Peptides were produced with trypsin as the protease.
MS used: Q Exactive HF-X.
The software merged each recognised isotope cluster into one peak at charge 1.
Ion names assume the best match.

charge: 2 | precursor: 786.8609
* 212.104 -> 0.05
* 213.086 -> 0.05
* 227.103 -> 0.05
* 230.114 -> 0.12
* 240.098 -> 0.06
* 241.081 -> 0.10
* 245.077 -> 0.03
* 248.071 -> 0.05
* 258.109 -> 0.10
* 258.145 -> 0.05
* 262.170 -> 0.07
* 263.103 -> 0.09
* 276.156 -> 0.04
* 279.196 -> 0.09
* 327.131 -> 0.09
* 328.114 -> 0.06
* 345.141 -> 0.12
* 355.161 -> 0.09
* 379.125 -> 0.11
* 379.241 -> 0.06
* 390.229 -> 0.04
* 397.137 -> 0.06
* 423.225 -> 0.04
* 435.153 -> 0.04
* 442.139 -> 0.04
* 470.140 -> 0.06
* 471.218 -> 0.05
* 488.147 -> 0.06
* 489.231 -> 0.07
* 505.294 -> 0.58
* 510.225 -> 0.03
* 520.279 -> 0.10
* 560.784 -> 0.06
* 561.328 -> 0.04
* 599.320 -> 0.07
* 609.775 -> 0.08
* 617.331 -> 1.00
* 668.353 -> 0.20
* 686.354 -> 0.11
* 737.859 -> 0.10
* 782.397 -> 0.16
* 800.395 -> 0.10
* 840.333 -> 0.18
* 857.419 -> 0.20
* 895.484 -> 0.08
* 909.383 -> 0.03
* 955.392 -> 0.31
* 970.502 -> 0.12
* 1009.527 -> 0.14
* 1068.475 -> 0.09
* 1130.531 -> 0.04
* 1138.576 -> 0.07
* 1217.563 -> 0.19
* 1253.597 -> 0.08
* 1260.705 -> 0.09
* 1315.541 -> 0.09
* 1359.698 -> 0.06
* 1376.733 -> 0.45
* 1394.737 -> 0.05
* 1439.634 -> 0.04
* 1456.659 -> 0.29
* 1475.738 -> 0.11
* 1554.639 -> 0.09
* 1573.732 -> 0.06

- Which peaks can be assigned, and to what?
  505.294 y4; 668.353 y5; 782.397 y6; 1009.527 y8; 355.161 int PEQ; 279.196 y2; 1253.597 y10; 895.484 y7; 1138.576 y9; 262.170 y2-NH3; 560.784 y9-H2O++; 471.218 int ENLN; 390.229 y3-H2O; 435.153 b4

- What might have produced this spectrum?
  GDFDENLNYPEQK(+4)
Match confidence: confident, 99%
Lower-ranked matches: none in contention

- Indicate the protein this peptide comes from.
  Vacuolar protein sorting-associated protein 29 (VPS29, Q9UBQ0), residues 61 to 73.

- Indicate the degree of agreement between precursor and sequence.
  The m/z should be 786.8594 in theory, so the error is +2.0 ppm.

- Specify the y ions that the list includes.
  y2, y4, y5, y6, y7, y8, y9 and y10.